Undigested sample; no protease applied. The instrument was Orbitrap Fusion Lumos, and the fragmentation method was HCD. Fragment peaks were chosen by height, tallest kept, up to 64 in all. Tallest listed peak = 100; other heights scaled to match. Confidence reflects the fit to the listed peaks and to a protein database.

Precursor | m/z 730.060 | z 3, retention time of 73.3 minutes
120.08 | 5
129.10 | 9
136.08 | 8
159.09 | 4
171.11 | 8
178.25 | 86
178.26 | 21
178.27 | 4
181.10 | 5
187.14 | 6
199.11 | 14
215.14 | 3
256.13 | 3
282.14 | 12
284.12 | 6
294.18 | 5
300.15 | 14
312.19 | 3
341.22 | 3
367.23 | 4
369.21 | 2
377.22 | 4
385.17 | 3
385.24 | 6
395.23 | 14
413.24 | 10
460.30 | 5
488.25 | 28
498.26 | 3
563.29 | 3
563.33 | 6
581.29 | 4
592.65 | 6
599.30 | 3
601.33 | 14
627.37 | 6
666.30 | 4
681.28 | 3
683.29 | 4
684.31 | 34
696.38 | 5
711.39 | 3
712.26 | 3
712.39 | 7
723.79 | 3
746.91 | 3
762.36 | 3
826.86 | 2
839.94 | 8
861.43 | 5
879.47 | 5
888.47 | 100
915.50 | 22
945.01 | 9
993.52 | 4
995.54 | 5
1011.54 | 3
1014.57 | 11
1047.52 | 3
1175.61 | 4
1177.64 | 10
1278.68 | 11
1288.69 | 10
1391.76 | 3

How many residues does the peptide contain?
19 residues.

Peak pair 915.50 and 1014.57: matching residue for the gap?
The gap equals 99.07 and corresponds to valine (V), which has a residue mass of 99.07.

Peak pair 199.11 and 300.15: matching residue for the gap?
Peak-to-peak difference 101.04; matches threonine (T), residue mass 101.05.

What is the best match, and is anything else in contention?
TPTLPGETLTYVWKIPERS (prob. 0.99)

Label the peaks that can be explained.
888.47: y15++
488.25: y4
915.50: y7
601.33: y5
199.11: b2
300.15: b3
395.23: b4-H2O
282.14: b3-H2O
1278.68: y10
1014.57: y8
413.24: b4
1177.64: y9
945.01: y16++
136.08: Imm-Y
171.11: a2
839.94: y14++
712.39: y6-NH3
187.14: internal-TL-CO
385.24: a4
284.12: internal-PGE
696.38: y18+++
181.10: b2-H2O
995.54: y17++
879.47: y15-H2O++
294.18: internal-PTL-H2O
159.09: Imm-W
993.52: b10-H2O
746.91: y12++
385.17: internal-PGET
312.19: internal-PTL
1391.76: y11
498.26: internal-PGETL
215.14: internal-TL
599.30: internal-PGETLT
1011.54: b10
369.21: internal-TLPG